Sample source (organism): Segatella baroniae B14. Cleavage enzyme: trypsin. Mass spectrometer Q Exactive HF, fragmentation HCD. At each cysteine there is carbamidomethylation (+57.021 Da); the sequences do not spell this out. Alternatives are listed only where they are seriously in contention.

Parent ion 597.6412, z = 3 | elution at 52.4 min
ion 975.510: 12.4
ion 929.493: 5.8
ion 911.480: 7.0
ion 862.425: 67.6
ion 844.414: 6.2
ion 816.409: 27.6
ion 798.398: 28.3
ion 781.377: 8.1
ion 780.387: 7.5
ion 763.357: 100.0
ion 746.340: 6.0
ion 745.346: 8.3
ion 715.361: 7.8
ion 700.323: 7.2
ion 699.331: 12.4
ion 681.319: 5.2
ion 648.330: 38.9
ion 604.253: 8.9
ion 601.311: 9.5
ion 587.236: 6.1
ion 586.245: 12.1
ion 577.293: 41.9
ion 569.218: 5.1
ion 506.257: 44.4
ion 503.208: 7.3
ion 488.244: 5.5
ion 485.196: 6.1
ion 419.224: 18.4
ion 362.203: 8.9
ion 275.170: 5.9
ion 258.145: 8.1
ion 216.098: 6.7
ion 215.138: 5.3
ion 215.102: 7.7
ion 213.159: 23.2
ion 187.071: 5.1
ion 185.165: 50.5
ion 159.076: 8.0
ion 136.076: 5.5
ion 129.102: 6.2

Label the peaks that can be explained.
- 129.102: y1-H2O
- 159.076: internal-TG
- 185.165: a2
- 187.071: internal-DA
- 213.159: b2
- 215.102: internal-VD
- 215.138: internal-IT
- 216.098: internal-NT
- 258.145: y2-NH3
- 275.170: y2
- 362.203: y3
- 419.224: y4
- 488.244: y5-H2O
- 506.257: y5
- 577.293: y6
- 648.330: y7
- 715.361: b7
- 745.346: y8-H2O
- 763.357: y8
- 781.377: y16-NH3++
- 798.398: b8-H2O
- 816.409: b8
- 844.414: y9-H2O
- 862.425: y9
- 911.480: b9-H2O
- 929.493: b9
- 975.510: y10

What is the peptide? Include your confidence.
- VITGTENTLVDAASGSQK (confidence 99%)

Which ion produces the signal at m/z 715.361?
m/z 715.361 is due to b7, that is, the first 7 residues (VITGTEN), charge 1+.

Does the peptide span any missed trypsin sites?
Zero.

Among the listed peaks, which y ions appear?
y2, y3, y4, y5, y6, y7, y8, y9 and y10.

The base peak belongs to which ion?
The peak at m/z 763.357 is y8: the last 8 residues (DAASGSQK), charge 1+.